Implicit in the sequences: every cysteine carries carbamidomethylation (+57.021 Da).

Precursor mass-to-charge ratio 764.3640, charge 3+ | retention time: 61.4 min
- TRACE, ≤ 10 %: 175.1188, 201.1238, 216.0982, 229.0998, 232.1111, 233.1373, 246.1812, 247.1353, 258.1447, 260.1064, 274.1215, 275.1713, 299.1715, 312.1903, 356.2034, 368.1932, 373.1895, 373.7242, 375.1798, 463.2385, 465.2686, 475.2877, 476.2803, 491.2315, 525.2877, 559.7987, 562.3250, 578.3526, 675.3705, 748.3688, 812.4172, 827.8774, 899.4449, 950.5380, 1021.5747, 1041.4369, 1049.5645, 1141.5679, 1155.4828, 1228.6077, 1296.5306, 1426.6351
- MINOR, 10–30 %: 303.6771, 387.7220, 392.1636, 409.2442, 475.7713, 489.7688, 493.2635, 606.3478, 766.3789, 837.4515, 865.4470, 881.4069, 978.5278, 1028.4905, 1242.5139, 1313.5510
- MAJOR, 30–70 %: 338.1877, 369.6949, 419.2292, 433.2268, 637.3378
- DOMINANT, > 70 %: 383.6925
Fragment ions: y2 246.1812, y3 409.2442, y5 637.3378, y7 881.4069, y8 1041.4369, y9 1155.4828, y10 1242.5139, y11 1313.5510, y12 1426.6351, b3 356.2034, b4 493.2635, b4++ 247.1353, b5 606.3478, b5++ 303.6771, b6 766.3789, b6++ 383.6925, b7 865.4470, b7++ 433.2268, b8 978.5278, b8++ 489.7688, b9 1049.5645, b9++ 525.2877, b14++ 827.8774, y11-NH3 1296.5306, b6-H2O 748.3688, b6-NH3++ 375.1798, b10-H2O++ 559.7987, a4 465.2686, a5 578.3526, a7 837.4515, a8 950.5380, a9 1021.5747, internal PM 229.0998, internal CV-CO 232.1111, internal CV 260.1064, internal LC 274.1215, internal LCV 373.1895, internal PMY 392.1636, internal PMYV 491.2315
Leading candidate: RQAHLCVLASNCDEPMYVK (99%)
Modified residues: only the fixed ones
Molecular formula: C96H155N29O30S3
Calculated mass: 2290.0657 Da
Precursor error: +2.0 ppm
Share of listed intensity explained: 69%
Backbone bonds with an ion: 13 of 18
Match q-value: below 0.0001
Organism: Mus musculus

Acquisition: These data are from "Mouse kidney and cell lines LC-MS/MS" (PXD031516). Sample from Mus musculus. Sample details: genotype: wild type. The digest was prepared with trypsin. Method used for fragmentation: HCD.